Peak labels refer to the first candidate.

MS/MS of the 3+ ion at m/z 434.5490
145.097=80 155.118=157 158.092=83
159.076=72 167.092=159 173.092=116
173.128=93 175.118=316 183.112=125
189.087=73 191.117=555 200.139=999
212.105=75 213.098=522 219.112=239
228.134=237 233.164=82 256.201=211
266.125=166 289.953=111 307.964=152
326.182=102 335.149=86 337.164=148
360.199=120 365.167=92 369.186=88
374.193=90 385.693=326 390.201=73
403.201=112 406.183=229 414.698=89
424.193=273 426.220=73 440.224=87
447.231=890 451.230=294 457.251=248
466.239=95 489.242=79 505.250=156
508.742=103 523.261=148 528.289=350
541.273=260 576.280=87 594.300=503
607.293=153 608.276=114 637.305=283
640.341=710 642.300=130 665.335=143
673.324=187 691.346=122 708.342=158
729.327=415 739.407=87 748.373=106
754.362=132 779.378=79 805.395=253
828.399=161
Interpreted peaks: y1-NH3 (158.092), y1 (175.118), b2 (266.125), b3 (337.164), y3 (360.199), b4-H2O (406.183), b4 (424.193), y4 (447.231), b5-H2O (505.250), b5 (523.261), y5 (594.300), b6 (637.305), y6 (665.335), b7 (708.342), y7 (779.378)
Top candidate: HQASVNAFSNAR (99%)
PTMs: none | Calculated monoisotopic mass: 1300.6272 Da | Precursor mass error: -1.6 ppm | From protein: (thale cress) hypothetical protein (AXX17_At5g56720, A0A178UDG0)

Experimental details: Species sampled: Arabidopsis thaliana. Protein digestion was performed with trypsin.